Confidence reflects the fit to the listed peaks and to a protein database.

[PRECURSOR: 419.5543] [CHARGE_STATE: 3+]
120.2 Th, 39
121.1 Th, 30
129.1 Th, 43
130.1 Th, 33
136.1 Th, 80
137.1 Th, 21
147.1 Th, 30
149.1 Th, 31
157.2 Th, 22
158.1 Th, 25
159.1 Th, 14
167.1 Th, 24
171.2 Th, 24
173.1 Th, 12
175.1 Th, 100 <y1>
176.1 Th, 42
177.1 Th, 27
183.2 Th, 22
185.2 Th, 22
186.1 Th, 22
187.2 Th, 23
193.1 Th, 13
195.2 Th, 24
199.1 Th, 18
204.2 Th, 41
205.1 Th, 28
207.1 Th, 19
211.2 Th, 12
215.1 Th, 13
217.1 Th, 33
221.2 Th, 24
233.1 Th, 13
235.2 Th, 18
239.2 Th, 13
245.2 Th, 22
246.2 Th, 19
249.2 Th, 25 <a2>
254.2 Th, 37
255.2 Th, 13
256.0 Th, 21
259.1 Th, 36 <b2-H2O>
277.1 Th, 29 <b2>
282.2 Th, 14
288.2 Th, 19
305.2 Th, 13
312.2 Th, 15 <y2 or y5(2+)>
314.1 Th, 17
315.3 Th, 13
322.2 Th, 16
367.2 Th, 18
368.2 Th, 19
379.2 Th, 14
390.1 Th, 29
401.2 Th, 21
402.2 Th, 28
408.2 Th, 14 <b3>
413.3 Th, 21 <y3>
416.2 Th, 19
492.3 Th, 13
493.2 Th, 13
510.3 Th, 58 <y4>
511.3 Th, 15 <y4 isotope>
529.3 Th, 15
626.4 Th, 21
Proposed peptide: EM(ox)MLLLPTHR
How sure: very likely, 90%
Lower-ranked matches: EMM(ox)LLLPTHR - long shot, 10%
Mods: oxidation on M2
Chemical formula: C54H93N15O15S2
From protein: Dedicator of cytokinesis protein 3 (Dock3, Q8CIQ7)
Position in protein: 1775-1784
Taxon: Mus musculus
Precursor neutral mass: 1255.641 Da
Stretches of unproven order: E1-M2, T8-H9

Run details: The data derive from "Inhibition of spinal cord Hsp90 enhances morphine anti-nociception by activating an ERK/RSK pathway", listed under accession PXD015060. Sample organism: Mus musculus. Sample conditions: material: spinal cord lysate; extract: SDS-PAGE gel slice, in-gel trypsin digest. Spectra from Orbitrap Fusion Lumos. Low-resolution MS/MS; allow 0.5 m/z on fragment masses.